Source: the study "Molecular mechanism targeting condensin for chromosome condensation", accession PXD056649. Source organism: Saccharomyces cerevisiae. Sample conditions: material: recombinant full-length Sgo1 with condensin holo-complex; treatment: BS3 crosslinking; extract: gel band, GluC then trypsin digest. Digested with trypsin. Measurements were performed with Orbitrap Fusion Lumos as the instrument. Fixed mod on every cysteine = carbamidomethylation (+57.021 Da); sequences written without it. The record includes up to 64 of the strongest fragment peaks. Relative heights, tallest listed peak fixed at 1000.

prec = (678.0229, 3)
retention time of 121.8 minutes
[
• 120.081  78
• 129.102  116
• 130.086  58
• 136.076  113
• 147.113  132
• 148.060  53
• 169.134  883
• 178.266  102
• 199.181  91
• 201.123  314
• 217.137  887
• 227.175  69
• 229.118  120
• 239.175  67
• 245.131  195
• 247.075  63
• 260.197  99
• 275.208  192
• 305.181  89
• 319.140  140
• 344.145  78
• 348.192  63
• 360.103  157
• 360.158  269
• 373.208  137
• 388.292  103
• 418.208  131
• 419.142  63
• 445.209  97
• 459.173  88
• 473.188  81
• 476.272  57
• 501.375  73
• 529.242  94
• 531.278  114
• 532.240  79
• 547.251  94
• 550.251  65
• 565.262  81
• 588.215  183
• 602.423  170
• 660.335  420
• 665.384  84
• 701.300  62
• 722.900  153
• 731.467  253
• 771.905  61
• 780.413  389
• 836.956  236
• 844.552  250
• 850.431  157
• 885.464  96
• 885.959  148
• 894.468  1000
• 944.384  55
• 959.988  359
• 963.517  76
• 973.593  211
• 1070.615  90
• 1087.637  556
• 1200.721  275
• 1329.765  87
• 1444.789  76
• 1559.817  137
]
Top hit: LMDIDDELNELETLIKK [99%]
Molecular formula: C88H150N20O32S | Calculated monoisotopic mass: 2031.0446 Da | Precursor mass error: +1.1 ppm | Intensity explained: 68% | Protein: Structural maintenance of chromosomes protein 2 (SMC2, P38989) | Protein positions: 884-900 | Organism: Saccharomyces cerevisiae | Residues the ladder does not order: none
Peak assignments: 129.102 y1-H2O; 130.086 y1-NH3; 147.113 y1; 199.181 int(LI-CO); 201.123 int(DI-CO); 217.137 a2; 227.175 int(LI); 229.118 int(DI); 245.131 b2; 247.075 int(MD); 275.208 y2; 344.145 int(DID); 360.103 int(DDE); 360.158 b3; 388.292 y3; 459.173 int(DIDD); 473.188 int(IDDE); 501.375 y4; 602.423 y5; 665.384 y11 2+; 722.900 y12 2+; 731.467 y6; 771.905 y13-NH3 2+; 780.413 y13 2+; 836.956 y14 2+; 844.552 y7; 885.464 y15-H2O 2+; 885.959 y15-NH3 2+; 894.468 y15 2+; 959.988 y16 2+; 973.593 y8; 1070.615 y9-NH3; 1087.637 y9; 1200.721 y10; 1329.765 y11; 1444.789 y12; 1559.817 y13